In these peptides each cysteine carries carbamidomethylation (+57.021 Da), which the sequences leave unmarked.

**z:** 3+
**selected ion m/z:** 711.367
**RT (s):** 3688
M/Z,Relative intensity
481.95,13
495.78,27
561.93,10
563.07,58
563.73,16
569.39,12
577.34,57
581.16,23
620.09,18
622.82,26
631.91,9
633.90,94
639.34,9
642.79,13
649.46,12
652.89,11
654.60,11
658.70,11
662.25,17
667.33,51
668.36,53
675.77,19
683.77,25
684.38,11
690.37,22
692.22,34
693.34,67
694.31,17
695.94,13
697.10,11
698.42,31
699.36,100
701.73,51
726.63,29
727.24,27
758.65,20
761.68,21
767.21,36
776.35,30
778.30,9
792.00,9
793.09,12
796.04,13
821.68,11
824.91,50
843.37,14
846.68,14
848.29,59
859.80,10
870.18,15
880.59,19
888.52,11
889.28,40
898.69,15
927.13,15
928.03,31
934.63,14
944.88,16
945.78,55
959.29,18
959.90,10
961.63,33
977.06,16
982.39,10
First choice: QIIEDQSGHYIWVPSPEK(+6), very strong
Matched intensity: 25% | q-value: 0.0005 | From protein: Disks large homolog 3 (Dlg3, P70175) | Location: 831-848 | Taxon: Mus musculus | Residues the ladder does not order: Q1-I2, S7-Y10, V13-K18
Marked peaks: 662.25 y6, 848.29 y7, 961.63 y8, 767.21 y13^2+, 824.91 y14^2+, 889.28 y15^2+, 945.78 y16^2+, 727.24 b6, 642.79 b11^2+, 581.16 b5-18, 563.07 y5 or y9^2+

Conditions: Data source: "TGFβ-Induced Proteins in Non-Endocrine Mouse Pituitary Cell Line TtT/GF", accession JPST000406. The sample was prepared from Mus musculus. The sample: strain: TtT/GF; material: cultured cells; silac mix: vehicle (light) and SB431542 TGFβ receptor I inhibitor (heavy); fraction: fraction 5. The peptides result from digestion with trypsin. Measurements were performed with LTQ Orbitrap as the instrument. Fragments were measured at unit resolution, so match them within 0.5 m/z.